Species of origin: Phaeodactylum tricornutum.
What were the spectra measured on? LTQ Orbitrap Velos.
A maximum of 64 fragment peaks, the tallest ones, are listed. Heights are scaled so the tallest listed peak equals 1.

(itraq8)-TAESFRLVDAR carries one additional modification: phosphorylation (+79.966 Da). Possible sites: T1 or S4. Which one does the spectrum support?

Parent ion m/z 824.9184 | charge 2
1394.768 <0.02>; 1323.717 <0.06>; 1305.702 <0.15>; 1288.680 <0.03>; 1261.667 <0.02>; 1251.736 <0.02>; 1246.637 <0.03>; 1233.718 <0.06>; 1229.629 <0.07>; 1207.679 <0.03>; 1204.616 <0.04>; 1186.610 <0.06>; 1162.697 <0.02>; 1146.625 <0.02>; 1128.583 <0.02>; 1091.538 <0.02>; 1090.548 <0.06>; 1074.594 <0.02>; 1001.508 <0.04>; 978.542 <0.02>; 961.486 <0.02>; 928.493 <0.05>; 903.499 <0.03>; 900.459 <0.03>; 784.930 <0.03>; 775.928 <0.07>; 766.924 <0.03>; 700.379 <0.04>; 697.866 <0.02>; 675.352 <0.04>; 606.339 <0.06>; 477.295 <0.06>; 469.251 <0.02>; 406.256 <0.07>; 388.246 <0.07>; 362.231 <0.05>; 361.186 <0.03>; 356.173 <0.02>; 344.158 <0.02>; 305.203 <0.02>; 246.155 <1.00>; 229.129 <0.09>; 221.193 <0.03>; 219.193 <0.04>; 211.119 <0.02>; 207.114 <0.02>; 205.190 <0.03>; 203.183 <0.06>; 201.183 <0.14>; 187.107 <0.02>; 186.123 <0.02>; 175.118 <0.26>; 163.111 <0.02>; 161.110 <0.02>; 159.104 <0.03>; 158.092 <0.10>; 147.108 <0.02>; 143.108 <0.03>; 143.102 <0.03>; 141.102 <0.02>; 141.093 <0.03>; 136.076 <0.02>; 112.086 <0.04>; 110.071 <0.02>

The ion evidence from b1 at 406.256, b2 at 477.295 and b3 at 606.339 matches a modified S4 and not a modification on T1. S4 is the modified position, so the peptide reads (itraq8)-TAES(ph)FRLVDAR.

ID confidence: firm
Ions assigned:
  246.155 y2
  175.118 y1
  1305.702 b9-H3PO4
  158.092 y1-NH3
  229.129 y2-NH3
  775.928 precursor-H3PO4^2+
  406.256 b1
  606.339 b3
  477.295 b2
  112.086 R-NH3 immonium
  675.352 b4-H3PO4
  361.186 y3
  344.158 y3-NH3
  978.542 b6-H3PO4